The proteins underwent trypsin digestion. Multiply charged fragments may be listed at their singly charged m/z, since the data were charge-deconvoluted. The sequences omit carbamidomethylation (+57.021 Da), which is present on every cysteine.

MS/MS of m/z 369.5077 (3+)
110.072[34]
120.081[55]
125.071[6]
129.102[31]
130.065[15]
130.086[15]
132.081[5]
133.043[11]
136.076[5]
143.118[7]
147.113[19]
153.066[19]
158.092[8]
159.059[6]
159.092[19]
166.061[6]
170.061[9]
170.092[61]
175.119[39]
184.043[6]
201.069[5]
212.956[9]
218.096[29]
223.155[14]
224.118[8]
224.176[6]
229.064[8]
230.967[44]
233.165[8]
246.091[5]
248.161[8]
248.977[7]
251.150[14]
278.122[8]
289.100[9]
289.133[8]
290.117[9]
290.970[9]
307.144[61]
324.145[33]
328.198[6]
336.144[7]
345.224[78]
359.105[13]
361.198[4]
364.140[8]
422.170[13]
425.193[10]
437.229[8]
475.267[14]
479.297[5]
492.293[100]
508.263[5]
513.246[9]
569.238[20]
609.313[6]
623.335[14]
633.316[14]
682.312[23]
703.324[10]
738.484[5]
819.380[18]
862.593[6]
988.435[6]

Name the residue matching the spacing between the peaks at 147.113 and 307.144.
They sit 160.031 apart, and that matches cysteine (C) with carbamidomethylation (residue mass 160.031).

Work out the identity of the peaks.
y1 +K (147.113), y2 +C (307.144), y3 +D (422.170), y4 +F (569.238), y6 +HI (819.380), b3 +TWH (425.193), y1-H2O (129.102), y1-NH3 (130.086), y2-H2O (289.133), y2-NH3 (290.117), y7-NH3 (988.435), WHI internal (437.229), HIFD internal (513.246), imm(H) (110.072), imm(F) (120.081), imm(C(cam)) (133.043), imm(W) (159.092)

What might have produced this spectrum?
TWHIFDCK, almost certain

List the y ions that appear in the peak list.
y1, y2, y3, y4 and y6.